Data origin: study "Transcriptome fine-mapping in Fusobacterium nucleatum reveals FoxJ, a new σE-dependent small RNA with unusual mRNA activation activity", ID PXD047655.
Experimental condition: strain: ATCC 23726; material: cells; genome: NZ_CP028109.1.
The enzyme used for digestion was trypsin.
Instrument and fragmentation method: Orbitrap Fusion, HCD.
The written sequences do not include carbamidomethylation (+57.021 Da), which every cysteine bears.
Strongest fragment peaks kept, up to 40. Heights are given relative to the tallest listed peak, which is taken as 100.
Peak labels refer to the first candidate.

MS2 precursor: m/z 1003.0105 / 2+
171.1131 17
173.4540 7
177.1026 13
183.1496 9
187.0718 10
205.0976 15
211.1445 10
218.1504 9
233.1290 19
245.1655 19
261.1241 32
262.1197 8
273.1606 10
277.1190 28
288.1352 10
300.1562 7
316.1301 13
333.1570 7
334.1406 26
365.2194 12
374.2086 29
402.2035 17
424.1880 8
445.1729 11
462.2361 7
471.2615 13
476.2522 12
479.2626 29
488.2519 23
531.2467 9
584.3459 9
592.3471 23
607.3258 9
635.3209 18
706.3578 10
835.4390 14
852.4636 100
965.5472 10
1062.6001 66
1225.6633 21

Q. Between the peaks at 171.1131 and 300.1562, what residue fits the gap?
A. The separation is 129.0431, consistent with glutamate (E) at residue mass 129.0426.

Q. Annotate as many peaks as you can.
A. 218.1504 -> y2+ +AK; 365.2194 -> y3+ +F; 479.2626 -> y4+ +N; 592.3471 -> y5+ +L; 852.4636 -> y7+ +PY; 965.5472 -> y8+ +L; 1062.6001 -> y9+ +P; 1225.6633 -> y10+ +Y; 171.1131 -> b2+ +GI; 300.1562 -> b3+ +E; 462.2361 -> y4-NH3+; 835.4390 -> y7-NH3+; 177.1026 -> int. GF-CO; 183.1496 -> int. PL-CO; 187.0718 -> int. EG; 205.0976 -> int. GF; 211.1445 -> int. PL; 233.1290 -> int. YP-CO; 261.1241 -> int. YP; 262.1197 -> int. NF; 277.1190 -> int. FE; 316.1301 -> int. EGF-H2O; 333.1570 -> int. NFA; 334.1406 -> int. EGF; 374.2086 -> int. YPL; 424.1880 -> int. FEF; 471.2615 -> int. YPLP; 488.2519 -> int. PYLN; 584.3459 -> int. PLPYL; 635.3209 -> int. PYLNF; 706.3578 -> int. PYLNFA

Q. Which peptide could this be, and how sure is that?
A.
1. GIEGFEFYPLPYLNFAK, probability 99%

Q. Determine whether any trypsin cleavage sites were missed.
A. Missed sites: 0.

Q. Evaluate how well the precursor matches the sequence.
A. The error is +1.6 ppm relative to the theoretical m/z of 1003.0089.

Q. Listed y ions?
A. y2, y3, y4, y5, y7, y8, y9 and y10.

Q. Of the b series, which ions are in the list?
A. b2 and b3.